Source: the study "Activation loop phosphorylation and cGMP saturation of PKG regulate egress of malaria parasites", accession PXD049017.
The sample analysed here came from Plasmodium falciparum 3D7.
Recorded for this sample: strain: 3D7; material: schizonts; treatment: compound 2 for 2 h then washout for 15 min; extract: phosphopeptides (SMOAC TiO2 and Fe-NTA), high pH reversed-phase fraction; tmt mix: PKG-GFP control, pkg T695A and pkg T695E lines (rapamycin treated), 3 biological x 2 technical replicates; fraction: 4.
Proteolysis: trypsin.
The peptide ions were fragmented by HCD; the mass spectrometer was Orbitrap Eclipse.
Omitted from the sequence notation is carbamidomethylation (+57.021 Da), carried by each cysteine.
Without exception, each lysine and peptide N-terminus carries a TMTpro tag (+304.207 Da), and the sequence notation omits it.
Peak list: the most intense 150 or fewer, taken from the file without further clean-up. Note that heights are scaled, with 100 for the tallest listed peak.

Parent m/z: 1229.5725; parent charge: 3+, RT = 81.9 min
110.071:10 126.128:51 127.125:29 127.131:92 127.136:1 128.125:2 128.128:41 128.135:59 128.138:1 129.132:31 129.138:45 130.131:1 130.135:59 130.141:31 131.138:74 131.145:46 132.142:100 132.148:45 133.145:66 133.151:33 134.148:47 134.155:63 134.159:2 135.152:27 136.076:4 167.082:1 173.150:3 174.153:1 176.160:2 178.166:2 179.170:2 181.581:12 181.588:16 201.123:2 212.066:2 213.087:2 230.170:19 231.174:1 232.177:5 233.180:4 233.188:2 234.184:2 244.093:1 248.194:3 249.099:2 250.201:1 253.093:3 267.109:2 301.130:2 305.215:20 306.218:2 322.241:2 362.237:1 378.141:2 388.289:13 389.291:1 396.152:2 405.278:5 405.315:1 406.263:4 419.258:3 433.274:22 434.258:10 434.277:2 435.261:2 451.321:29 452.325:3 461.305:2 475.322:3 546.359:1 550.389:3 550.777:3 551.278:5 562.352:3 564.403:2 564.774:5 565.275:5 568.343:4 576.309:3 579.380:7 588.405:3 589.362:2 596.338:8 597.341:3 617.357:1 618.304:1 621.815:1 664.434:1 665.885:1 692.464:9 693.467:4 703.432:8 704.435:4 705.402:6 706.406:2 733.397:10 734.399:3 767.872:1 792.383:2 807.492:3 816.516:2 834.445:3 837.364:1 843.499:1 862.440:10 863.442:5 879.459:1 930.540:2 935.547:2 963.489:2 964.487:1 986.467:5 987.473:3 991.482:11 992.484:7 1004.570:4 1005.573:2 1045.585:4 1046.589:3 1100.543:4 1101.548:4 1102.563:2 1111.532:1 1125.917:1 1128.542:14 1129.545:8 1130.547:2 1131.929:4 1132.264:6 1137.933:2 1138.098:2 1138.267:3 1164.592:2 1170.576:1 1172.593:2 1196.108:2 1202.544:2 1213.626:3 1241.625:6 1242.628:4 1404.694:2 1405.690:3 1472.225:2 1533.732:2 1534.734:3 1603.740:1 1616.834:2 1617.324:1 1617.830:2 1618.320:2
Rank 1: QYHEEHIYES[Phospho]LGS[Phospho]KDS[Phospho]QDLQK [80%]
Neutral mass: 3685.696 Da
Matched peaks:
- 110.071: imm(H)
- 126.128: reporter
- 127.125: reporter
- 127.131: reporter
- 127.136: reporter
- 128.125: reporter
- 128.128: reporter
- 128.135: reporter
- 128.138: reporter
- 129.132: reporter
- 129.138: reporter
- 130.131: reporter
- 130.135: reporter
- 130.141: reporter
- 131.138: reporter
- 131.145: reporter
- 132.142: reporter
- 132.148: reporter
- 133.145: reporter
- 133.151: reporter
- 134.148: reporter
- 134.155: reporter
- 134.159: reporter
- 135.152: reporter
- 136.076: imm(Y)
- 244.093: int QD
- 249.099: int HE-H2O
- 267.109: int HE
- 301.130: int YH
- 305.215: whole tag
- 306.218: whole tag M+1
- 378.141: int HEE-H2O
- 396.152: int HEE
- 405.278: a1
- 433.274: b1
- 434.277: b1 M+1
- 451.321: y1
- 452.325: y1 M+1
- 562.352: y2-NH3
- 564.774: b6++
- 565.275: b6++ M+1
- 568.343: a2
- 579.380: y2
- 596.338: b2
- 597.341: b2 M+1
- 692.464: y3
- 693.467: y3 M+1
- 705.402: a3
- 706.406: a3 M+1
- 733.397: b3
- 734.399: b3 M+1
- 807.492: y4
- 834.445: a4
- 862.440: b4
- 863.442: b4 M+1
- 935.547: y5
- 963.489: a5
- 964.487: a5 M+1
- 991.482: b5
- 992.484: b5 M+1
- 1004.570: y6-H3PO4
- 1005.573: y6-H3PO4 M+1
- 1100.543: a6
- 1101.548: a6 M+1
- 1128.542: b6
- 1129.545: b6 M+1
- 1130.547: b6 M+2
- 1213.626: a7
- 1241.625: b7
- 1242.628: b7 M+1
- 1404.694: b8
- 1533.732: b9
- 1534.734: b9 M+1